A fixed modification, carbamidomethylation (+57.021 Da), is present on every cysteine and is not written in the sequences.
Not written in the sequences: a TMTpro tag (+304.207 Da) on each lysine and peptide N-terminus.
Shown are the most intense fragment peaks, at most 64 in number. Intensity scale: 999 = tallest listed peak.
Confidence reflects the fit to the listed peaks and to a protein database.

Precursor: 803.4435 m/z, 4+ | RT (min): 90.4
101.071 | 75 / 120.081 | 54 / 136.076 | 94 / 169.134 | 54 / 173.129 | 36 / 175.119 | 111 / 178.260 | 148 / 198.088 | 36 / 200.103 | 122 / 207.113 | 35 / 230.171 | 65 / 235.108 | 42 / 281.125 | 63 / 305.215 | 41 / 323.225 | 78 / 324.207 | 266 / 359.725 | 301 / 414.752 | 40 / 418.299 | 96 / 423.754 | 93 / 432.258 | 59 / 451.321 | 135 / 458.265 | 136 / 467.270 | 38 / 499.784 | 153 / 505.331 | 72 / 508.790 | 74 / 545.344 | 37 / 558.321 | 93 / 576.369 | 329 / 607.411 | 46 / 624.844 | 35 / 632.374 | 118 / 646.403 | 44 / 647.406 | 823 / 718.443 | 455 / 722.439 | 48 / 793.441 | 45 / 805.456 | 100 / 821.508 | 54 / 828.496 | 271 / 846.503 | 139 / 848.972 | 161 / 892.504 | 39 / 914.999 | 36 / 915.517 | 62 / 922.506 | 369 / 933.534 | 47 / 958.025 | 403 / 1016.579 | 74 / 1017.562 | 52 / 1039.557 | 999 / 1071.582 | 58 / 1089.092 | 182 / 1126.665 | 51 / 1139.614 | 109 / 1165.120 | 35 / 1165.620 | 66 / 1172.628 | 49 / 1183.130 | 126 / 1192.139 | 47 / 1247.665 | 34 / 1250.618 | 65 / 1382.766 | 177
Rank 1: LSAAAQSTVYAFSARPLTGGEPVSLGSLR
Estimated probability: 0.99
Competing matches: -
Elemental formula: C136[13C]7H233N37[15N]2O44; Monoisotopic mass: 3209.7369 Da; Share of listed intensity explained: 72%; Bonds covered: 21 of 28; Taxon: Mus musculus; Order not fixed by the main ion series: A14-R15, P16-L17, G19-E21, P22-V23, G26-L28
Assigned peaks: 101.071: imm. Q, 120.081: imm. F, 136.076: imm. Y, 175.119: y1, 200.103: AQ internal, 207.113: YA-CO internal, 235.108: YA internal, 305.215: whole tag, 414.752: y8++, 418.299: b1, 432.258: y4, 505.331: b2, 545.344: y5, 576.369: b3, 632.374: y6, 647.406: b4, 718.443: b5, 805.456: y16++, 828.496: y8, 846.503: b6, 848.972: y17++, 914.999: b15++, 915.517: b7-H2O, 922.506: y18++, 933.534: b7, 958.025: y19++, 1016.579: b8-H2O, 1017.562: b8-NH3, 1039.557: y20++, 1071.582: y11, 1089.092: y21++, 1139.614: y22++, 1172.628: y12, 1183.130: y23++, 1192.139: b21++, 1382.766: y14

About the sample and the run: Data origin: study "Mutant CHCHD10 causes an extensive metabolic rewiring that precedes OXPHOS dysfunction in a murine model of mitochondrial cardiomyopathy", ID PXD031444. Source species: Mus musculus. Protein digestion was performed with trypsin. Which instrument and fragmentation? Orbitrap Fusion Lumos and HCD.